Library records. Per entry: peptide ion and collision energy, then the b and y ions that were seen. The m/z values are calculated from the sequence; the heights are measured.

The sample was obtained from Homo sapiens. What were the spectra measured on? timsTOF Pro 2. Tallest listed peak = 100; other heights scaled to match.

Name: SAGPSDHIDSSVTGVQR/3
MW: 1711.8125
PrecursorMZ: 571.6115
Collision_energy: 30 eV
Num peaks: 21
303.178 23 y2
440.693 55 b9^2
459.267 42 y4
560.315 74 y5
577.260 27 b12^2
599.812 57 y11^2
659.383 32 y6
700.842 40 y13^2
746.416 11 y7
749.368 43 y14^2
765.353 20 b8
769.858 63 b16^2
777.879 100 y15^2
813.398 47 y16^2
833.448 35 y8
880.380 21 b9
948.474 13 y9
967.412 10 b10
1054.444 28 b11
1061.559 11 y10
1153.512 37 b12

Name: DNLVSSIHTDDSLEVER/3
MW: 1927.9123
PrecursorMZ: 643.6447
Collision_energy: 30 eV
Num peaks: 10
230.077 54 b2
442.230 28 b4
600.778 85 y10^2
657.320 25 y11^2
744.352 100 y13^2
793.886 98 y14^2
850.429 32 y15^2
866.437 64 b8
962.443 26 y8
1063.490 25 y9

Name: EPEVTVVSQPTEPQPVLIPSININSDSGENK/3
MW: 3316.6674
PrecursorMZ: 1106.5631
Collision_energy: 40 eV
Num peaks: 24
227.103 46 b2
261.156 47 y2
455.214 56 b4
534.252 11 y5
556.261 21 b5
649.279 31 y6
655.330 20 b6
687.828 100 y13^2
736.311 39 y7
744.370 38 y14^2
754.398 72 b7
800.912 45 y15^2
841.430 41 b8
850.354 19 y8
898.973 36 y17^2
969.489 38 b9
1011.529 19 y19^2
1077.481 9 y10
1126.574 9 y21^2
1167.589 19 b11
1175.100 26 y22^2
1239.130 8 y23^2
1296.632 20 b12
1374.650 25 y13

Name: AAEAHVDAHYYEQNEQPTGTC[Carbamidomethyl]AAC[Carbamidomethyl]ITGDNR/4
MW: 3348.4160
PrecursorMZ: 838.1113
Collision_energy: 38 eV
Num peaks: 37
289.162 20 y2
338.175 20 y6^2
343.161 9 b4
404.189 29 y3
418.190 64 y7^2
453.709 32 y8^2
461.210 49 y4
480.220 18 b5
533.241 46 b10^2
562.258 100 y5
569.242 53 y10^2
579.289 11 b6
614.773 48 b11^2
619.766 46 y11^2
675.342 70 y6
679.294 37 b12^2
694.315 39 b7
743.323 53 b13^2
747.327 63 y14^2
765.353 22 b8
800.345 91 b14^2
811.357 43 y15^2
835.373 78 y7
864.866 9 b15^2
906.410 72 y8
928.895 49 b16^2
977.422 11 b17^2
977.447 44 y9
1027.946 31 b18^2
1065.475 19 b10
1106.980 22 b20^2
1137.478 22 y10
1186.995 30 b21^2
1222.514 40 b22^2
1295.547 45 y12
1396.594 28 y13
1493.647 9 y14

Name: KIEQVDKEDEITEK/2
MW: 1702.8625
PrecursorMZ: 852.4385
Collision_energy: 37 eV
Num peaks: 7
377.203 43 y3
490.287 100 y4
619.330 48 y5
713.383 21 b6
734.357 76 y6
970.520 64 b8
1106.521 21 y9

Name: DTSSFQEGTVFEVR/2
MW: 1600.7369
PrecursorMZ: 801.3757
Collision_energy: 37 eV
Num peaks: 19
217.082 26 b2
274.187 23 y2
304.114 11 b3
391.146 45 b4
403.230 56 y3
538.214 42 b5
550.298 84 y4
649.367 50 y5
666.273 31 b6
750.414 52 y6
795.316 65 b7
807.436 100 y7
852.337 24 b8
936.479 42 y8
953.385 9 b9
1052.453 22 b10
1064.537 60 y9
1199.521 18 b11
1211.605 43 y10

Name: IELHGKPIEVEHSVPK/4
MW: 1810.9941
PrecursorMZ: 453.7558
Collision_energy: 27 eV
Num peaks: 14
243.134 62 b2
244.166 49 y2
339.700 88 b6^2
343.234 68 y3
388.227 100 b7^2
430.266 21 y4
462.743 35 y8^2
558.824 57 b10^2
567.325 51 y5
678.393 29 b6
696.367 19 y6
728.899 74 y13^2
775.446 54 b7
795.436 41 y7

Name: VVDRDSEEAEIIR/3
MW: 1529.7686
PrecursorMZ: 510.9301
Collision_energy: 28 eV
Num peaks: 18
199.144 37 b2
288.203 31 y2
401.190 53 b7^2
401.287 17 y3
465.712 44 b8^2
530.330 55 y4
585.299 15 b5
601.367 76 y5
609.310 31 y10^2
666.823 73 y11^2
672.331 22 b6
716.357 100 y12^2
730.409 28 y6
801.374 65 b7
859.452 21 y7
930.416 6 b8
1001.453 14 b9
1061.511 15 y9

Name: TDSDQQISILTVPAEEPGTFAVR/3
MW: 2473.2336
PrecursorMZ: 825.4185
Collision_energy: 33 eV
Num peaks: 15
492.293 18 y4
587.299 100 y11^2
636.833 47 y12^2
675.258 22 b6
747.415 32 y7
788.342 37 b7
800.441 10 y15^2
875.374 17 b8
876.457 23 y8
900.499 9 y17^2
988.458 36 b9
1005.500 21 y9
1101.542 29 b10
1129.587 8 y21^2
1173.590 10 y11

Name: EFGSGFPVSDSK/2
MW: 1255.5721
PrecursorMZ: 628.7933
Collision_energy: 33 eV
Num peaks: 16
234.145 26 y2
277.118 35 b2
334.140 21 b3
349.172 12 y3
421.172 14 b4
436.204 45 y4
478.193 6 b5
535.272 43 y5
625.262 26 b6
632.325 100 y6
779.393 14 y7
836.415 21 y8
908.415 10 b9
923.447 22 y9
980.468 19 y10
1127.537 11 y11

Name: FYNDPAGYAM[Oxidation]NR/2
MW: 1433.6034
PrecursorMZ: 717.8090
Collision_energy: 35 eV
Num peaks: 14
289.162 11 y2
311.139 30 b2
425.182 24 b3
507.234 100 y4
540.209 89 b4
637.262 56 b5
670.298 60 y5
708.299 44 b6
727.319 47 y6
798.356 37 y7
895.409 45 y8
999.421 31 b9
1010.436 26 y9
1124.479 56 y10

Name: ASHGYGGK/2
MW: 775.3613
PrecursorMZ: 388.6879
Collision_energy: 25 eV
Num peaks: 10
261.156 29 y3
296.135 24 b3
353.157 22 b4
424.219 29 y4
481.241 100 y5
516.220 25 b5
573.242 26 b6
618.299 32 y6
630.263 11 b7
705.331 12 y7